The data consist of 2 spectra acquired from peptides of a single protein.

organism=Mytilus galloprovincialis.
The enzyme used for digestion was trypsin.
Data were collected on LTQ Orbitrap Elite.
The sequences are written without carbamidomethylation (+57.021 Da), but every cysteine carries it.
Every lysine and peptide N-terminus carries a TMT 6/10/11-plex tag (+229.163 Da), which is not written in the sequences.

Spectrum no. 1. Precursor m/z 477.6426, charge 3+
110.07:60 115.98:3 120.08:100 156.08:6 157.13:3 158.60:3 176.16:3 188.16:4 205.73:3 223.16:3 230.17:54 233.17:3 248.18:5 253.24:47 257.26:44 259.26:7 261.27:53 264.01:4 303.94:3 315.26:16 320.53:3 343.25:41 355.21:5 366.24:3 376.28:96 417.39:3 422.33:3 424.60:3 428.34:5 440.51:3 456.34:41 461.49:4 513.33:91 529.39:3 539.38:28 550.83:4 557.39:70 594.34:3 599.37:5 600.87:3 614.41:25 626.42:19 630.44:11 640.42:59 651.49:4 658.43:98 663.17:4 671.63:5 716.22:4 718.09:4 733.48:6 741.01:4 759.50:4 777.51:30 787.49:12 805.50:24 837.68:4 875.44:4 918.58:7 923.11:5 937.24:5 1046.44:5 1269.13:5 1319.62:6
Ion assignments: 110.07 (imm H), 120.08 (imm F), 230.17 (whole tag), 315.26 (a_1), 343.25 (b_1), 376.28 (y_1), 428.34 (a_2), 456.34 (b_2), 513.33 (y_2), 529.39 (a_3), 539.38 (b_3-H2O), 557.39 (b_3), 626.42 (y_3), 630.44 (a_4), 640.42 (b_4-H2O), 658.43 (b_4), 777.51 (a_5), 787.49 (b_5-H2O), 805.50 (b_5), 918.58 (b_6)
Top hit: LLTTFIHK [99%]

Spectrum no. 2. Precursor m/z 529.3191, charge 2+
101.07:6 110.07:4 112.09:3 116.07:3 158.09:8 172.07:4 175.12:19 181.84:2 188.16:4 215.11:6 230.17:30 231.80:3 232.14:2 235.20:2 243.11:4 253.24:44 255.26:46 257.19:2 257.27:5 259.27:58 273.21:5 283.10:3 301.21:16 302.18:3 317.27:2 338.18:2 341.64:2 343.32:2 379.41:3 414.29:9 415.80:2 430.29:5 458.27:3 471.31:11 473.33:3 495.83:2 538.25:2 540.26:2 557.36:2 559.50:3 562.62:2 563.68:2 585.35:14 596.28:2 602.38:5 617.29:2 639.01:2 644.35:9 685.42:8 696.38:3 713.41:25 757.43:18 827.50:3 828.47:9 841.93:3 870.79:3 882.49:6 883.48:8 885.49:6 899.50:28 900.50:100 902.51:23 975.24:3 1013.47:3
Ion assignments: 101.07 (imm Q), 112.09 (imm R-NH3), 158.09 (y_1-NH3), 175.12 (y_1), 215.11 (y_2-NH3), 230.17 (whole tag), 232.14 (y_2), 273.21 (a_1), 301.21 (b_1), 414.29 (b_2), 471.31 (b_3), 557.36 (a_4), 585.35 (b_4), 644.35 (y_6), 685.42 (a_5), 696.38 (b_5-NH3), 713.41 (b_5), 757.43 (y_7)
Top hit: ALGNQLGR [99%]

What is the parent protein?
Dynein heavy chain 1, cytosolic (MGAL_10B028898, A0A8B6BRE7).